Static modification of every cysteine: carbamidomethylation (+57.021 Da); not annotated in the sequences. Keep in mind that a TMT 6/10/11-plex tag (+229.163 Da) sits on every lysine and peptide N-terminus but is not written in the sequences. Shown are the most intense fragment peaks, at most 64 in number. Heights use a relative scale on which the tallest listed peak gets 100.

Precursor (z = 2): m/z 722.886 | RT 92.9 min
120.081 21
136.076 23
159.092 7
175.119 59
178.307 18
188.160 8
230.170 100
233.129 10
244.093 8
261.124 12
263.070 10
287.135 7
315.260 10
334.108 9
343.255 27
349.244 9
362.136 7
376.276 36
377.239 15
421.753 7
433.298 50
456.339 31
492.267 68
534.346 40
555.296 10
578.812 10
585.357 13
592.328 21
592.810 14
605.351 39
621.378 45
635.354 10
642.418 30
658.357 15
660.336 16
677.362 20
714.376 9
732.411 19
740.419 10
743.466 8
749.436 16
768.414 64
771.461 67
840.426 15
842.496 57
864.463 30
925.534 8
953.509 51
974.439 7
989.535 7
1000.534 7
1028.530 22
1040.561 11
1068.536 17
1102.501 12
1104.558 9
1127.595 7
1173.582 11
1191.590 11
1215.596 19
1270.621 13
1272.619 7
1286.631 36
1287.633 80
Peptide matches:
  FDIYPYLER (confidence 0.99)
Neutral mass: 1443.757 Da
Stretches of unproven order: P5-Y6, L7-E8
Assigned peaks:
* 230.170 = whole tag
* 492.267 = b2
* 768.414 = b4
* 175.119 = y1
* 953.509 = y7
* 605.351 = b3
* 136.076 = Y immonium
* 1028.530 = b6
* 120.081 = F immonium
* 677.362 = y5
* 1068.536 = y8
* 660.336 = y5-17
* 377.239 = b1
* 840.426 = y6
* 740.419 = a4
* 349.244 = a1
* 714.376 = prec-17(2+)
* 287.135 = y2-17
* 1000.534 = a6
Apparently also in the isolation window: LLWEAM[Oxidation]DSIDQSTGK (3+, m/z 723.39): y1 376.276, y2 433.298, b2 456.339, y3 534.346, y4 621.378, b3 642.418, y5 749.436, b4 771.461, b5 842.496, y6 864.463, b6 989.535, b7 1104.558, b8 1191.590

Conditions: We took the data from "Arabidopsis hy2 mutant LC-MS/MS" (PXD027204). This sample is of Arabidopsis thaliana origin. Conditions of this sample: strain: Col-4; material: seedlings; genotype: wild type; medium: half-strength Murashige and Skoog, 1% sucrose, agar; fraction: 5. Enzyme: trypsin. Measured on Orbitrap Fusion Lumos (HCD).